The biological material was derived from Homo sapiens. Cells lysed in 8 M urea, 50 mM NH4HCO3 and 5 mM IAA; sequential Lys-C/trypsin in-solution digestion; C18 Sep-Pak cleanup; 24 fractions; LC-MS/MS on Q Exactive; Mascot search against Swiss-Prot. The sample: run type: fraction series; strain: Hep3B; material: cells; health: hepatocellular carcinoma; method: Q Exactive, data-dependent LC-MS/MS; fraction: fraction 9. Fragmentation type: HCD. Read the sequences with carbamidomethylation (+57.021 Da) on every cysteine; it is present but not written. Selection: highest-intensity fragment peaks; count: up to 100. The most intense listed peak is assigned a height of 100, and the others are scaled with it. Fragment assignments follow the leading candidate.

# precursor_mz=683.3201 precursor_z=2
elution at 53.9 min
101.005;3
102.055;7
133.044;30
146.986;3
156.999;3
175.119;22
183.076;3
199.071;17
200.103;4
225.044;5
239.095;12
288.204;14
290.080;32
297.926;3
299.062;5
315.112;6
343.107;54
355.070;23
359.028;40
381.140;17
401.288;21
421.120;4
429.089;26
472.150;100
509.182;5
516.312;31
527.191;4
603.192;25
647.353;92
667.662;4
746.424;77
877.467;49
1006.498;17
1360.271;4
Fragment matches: 175.119 = y1 +R, 288.204 = y2 +L, 401.288 = y3 +I, 516.312 = y4 +D, 647.353 = y5 +M, 746.424 = y6 +V, 877.467 = y7 +M, 1006.498 = y8 +E, 200.103 = b2 +QA, 183.076 = b2-NH3, 343.107 = b3-NH3, 472.150 = b4-NH3, 603.192 = b5-NH3, 290.080 = internal CE, 421.120 = internal CEM, 102.055 = immonium E, 133.044 = immonium C(cam)
ID: QACEMVMDILR
How sure: 99%
Calculated mass: 1364.6251 Da
Intensity explained: 77%
Bond coverage: 9 of 10
Source protein: Far upstream element-binding protein 2 (KHSRP, Q92945)
Protein positions: 294-304
Precursor neutral mass: 1364.626 Da